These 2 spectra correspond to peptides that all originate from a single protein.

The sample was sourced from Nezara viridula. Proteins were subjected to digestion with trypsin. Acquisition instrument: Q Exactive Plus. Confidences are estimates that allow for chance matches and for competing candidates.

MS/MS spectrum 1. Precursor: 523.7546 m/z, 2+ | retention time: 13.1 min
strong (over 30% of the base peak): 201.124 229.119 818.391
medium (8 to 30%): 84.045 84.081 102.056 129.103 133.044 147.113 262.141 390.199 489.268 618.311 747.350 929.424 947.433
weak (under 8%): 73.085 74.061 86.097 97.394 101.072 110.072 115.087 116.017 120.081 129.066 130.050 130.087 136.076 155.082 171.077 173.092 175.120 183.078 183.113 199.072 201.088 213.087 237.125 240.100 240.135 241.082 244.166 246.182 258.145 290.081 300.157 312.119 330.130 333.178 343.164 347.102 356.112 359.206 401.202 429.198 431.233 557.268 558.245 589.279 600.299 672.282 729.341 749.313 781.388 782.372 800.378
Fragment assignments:
y8	818.391
a2	201.124
b2	229.119
y4	390.199
y9	947.433
immonium E	102.056
y5	489.268
y6	618.311
y7	747.350
y1-H2O	129.103
y9-H2O	929.424
immonium K-NH3	84.081
y1	147.113
y2	262.141
immonium E-H2O	84.045
int(EA)	201.088
b3	300.157
int(EAE)	330.130
y6-H2O	600.299
y1-NH3	130.087
y3	333.178
b4	429.198
int(EA-CO)	173.092
y7-H2O	729.341
b5	558.245
int(EA-H2O)	183.078
int(VGAD)	343.164
int(GA)	129.066
int(GA-CO)	101.072
int(EAE-H2O)	312.119
y8-H2O	800.378
a4	401.202
Interpretation: VEAEEVGADK [0.99]

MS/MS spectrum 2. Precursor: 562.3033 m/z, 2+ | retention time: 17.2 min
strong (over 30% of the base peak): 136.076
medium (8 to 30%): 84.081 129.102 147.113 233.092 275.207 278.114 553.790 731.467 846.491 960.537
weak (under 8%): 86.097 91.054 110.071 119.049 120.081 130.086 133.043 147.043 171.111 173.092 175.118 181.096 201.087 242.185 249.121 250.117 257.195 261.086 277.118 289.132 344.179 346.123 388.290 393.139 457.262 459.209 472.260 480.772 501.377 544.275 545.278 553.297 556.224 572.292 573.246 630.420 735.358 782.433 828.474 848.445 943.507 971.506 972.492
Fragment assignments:
immonium Y	136.076
y7	846.491
y8	960.537
y1-H2O	129.102
y1	147.113
y2	275.207
y6	731.467
b2	278.114
immonium K-NH3	84.081
parent-NH3^2+	553.790
immonium L/I	86.097
y8^2+	480.772
b2-NH3	261.086
y1-NH3	130.086
b3	393.139
int(DTEL)	459.209
y5	630.420
y3	388.290
y8-NH3	943.507
y4	501.377
a2	250.117
int(DTE)	346.123
int(TEL)	344.179
y2-H2O	257.195
int(IK)	242.185
y7-H2O	828.474
y8-NH3^2+	472.260
parent-H2O^2+	553.297
Interpretation: YNDTELIKK [0.99]

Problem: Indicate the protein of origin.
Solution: Uncharacterized protein (NEZAVI_LOCUS2566, A0A9P0E0N0).

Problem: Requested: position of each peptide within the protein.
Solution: VEAEEVGADK (2-11), YNDTELIKK (190-198).

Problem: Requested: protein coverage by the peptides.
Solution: 19 of 393 amino acid residues (5%).